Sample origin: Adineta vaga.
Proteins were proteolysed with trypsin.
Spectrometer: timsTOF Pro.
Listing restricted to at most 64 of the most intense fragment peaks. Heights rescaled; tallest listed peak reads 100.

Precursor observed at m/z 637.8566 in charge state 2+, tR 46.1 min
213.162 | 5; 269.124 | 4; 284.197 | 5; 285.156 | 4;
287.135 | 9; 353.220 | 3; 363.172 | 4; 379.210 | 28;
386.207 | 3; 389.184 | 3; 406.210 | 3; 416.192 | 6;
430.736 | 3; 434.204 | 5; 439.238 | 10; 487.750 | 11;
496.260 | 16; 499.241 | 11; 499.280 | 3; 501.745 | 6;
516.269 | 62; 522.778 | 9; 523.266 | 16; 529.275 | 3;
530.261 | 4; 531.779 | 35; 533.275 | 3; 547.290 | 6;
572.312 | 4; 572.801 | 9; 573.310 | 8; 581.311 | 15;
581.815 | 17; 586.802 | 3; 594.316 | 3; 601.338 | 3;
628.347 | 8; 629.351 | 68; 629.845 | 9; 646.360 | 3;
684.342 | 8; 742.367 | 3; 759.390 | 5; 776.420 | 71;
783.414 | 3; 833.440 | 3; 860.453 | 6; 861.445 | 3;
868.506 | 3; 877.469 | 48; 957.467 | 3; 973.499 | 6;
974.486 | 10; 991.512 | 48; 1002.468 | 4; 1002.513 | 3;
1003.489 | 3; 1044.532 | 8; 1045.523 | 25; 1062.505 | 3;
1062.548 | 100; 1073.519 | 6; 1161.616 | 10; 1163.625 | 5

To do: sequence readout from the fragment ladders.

Precursor record: m/z 637.8566 | charge 2+ | neutral mass 1273.699 Da.

y ladder from the C-terminus, baseline water + proton = 19.018:
y(n) 379.210: +360.192 = a gap (residues unknown)
y(n) 516.269: +137.059 = H
y(n) 629.351: +113.082 = L/I
y(n) 776.420: +147.069 = F
y(n) 877.469: +101.049 = T
y(n) 991.512: +114.043 = N
y(n) 1062.548: +71.036 = A
y(n) 1161.616: +99.068 = V
Last y ion to MH+: 113.09 = L/I

b series | from N-terminus | start H+ (1.007):
b2 213.162: +212.155 = possibly L/I + V (order not shown)
b3 284.197: +71.035 = A
b(n) 646.360: +362.163 = a gap (residues unknown)

That gives LVANTFLH[gap 360.192]; these steps do not settle the rest. L stands for leucine or isoleucine, which have the same mass.

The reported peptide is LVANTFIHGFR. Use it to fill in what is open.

360.192: GFR, 360.191 by calculation
Total: 1273.693 Da calculated, 1273.699 Da from the precursor.

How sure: 99%
Peak annotations: 379.210: y3 | 516.269: y4 | 629.351: y5 | 776.420: y6 | 877.469: y7 | 439.238: y7^2 | 991.512: y8 | 496.260: y8^2 | 1062.548: y9 | 531.779: y9^2 | 1161.616: y10 | 581.311: y10^2 | 213.162: b2 | 284.197: b3 | 646.360: b6 | 499.241: y4-17 | 759.390: y6-17 | 973.499: y8-18 | 974.486: y8-17 | 487.750: y8-17^2 | 1044.532: y9-18 | 1045.523: y9-17 | 522.778: y9-18^2 | 523.266: y9-17^2 | 572.312: y10-18^2 | 572.801: y10-17^2 | 628.347: b6-18 | 269.124: int. ANT-18 | 285.156: int. VAN | 287.135: int. ANT | 386.207: int. VANT | 434.204: int. ANTF | 581.815: y10^2 iso1